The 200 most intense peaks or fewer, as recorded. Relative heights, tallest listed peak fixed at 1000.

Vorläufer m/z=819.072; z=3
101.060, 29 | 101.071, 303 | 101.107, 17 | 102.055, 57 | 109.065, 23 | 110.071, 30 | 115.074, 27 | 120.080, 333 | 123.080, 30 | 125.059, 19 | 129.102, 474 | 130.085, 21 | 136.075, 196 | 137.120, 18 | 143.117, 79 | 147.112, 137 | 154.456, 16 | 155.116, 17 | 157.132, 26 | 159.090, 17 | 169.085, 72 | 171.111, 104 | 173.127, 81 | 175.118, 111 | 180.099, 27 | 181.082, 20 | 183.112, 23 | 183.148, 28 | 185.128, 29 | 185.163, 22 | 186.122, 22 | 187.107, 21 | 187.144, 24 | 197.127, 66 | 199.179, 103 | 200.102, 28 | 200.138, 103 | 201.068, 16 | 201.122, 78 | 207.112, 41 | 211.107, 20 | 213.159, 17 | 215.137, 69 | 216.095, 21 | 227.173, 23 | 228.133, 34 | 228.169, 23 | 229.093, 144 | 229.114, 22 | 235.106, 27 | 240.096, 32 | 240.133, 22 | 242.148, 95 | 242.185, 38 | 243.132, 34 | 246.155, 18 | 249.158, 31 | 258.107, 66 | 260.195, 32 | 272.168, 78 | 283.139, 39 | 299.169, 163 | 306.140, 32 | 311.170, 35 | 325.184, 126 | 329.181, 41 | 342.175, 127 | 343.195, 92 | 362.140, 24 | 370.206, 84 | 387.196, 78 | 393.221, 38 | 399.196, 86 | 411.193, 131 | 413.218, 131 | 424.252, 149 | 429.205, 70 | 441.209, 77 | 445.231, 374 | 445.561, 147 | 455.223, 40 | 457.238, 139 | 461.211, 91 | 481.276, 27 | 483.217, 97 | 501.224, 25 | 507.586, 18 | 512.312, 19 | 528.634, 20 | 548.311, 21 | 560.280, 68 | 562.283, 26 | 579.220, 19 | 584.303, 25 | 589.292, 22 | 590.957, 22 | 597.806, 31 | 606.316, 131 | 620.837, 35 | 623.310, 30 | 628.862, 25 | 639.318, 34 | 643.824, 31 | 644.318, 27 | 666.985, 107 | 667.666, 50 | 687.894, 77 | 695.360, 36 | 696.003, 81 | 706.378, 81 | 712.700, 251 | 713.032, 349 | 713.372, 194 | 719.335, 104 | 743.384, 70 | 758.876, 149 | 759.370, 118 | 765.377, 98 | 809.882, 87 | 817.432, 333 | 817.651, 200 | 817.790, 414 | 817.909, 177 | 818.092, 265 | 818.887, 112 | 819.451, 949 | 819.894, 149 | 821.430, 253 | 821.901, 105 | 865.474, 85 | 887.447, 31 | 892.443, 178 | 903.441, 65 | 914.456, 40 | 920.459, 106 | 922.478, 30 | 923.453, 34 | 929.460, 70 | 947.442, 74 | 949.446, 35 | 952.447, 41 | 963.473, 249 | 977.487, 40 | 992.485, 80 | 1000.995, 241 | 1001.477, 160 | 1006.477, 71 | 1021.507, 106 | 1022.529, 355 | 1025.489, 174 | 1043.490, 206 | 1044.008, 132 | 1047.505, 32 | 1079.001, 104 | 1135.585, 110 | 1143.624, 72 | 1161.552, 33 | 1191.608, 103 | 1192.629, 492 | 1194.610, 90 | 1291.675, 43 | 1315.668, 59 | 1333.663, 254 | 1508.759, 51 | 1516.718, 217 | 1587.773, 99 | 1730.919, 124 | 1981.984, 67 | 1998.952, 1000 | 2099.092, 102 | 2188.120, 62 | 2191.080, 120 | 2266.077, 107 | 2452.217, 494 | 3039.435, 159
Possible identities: {"GLQASPGQEAPSENLGSFHYLPR": "90%"}
Molecular formula: C108H163N31O35
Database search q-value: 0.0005
Species: Mus musculus
Measured neutral mass: 2454.194 Da
Stretches of unproven order: G1-L2, P6-E9, P11-H19, Y20-L21
Peak assignments:
101.071: immonium Q
102.055: immonium E
110.071: immonium H
120.080: immonium F
136.075: immonium Y
143.117: a2
171.111: b2
175.118: y1
272.168: y2
283.139: PGQ internal
299.169: b3
370.206: b4
457.238: b5
483.217: PGQEA internal
548.311: y4
758.876: y13²⁺
1043.490: y19²⁺
1587.773: y14
1998.952: y18

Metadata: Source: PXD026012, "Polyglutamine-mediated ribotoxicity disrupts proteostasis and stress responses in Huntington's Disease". Organisms in this study: Homo sapiens and Mus musculus. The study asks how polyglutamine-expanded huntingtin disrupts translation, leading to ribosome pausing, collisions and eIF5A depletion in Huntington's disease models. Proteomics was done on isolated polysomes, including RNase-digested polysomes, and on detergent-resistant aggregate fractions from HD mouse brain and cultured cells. Sample details: method: HCD, Orbitrap MS/MS peak list (MaxQuant). Digested with trypsin. Fragments with a clear isotope pattern were recalculated as singly charged ions.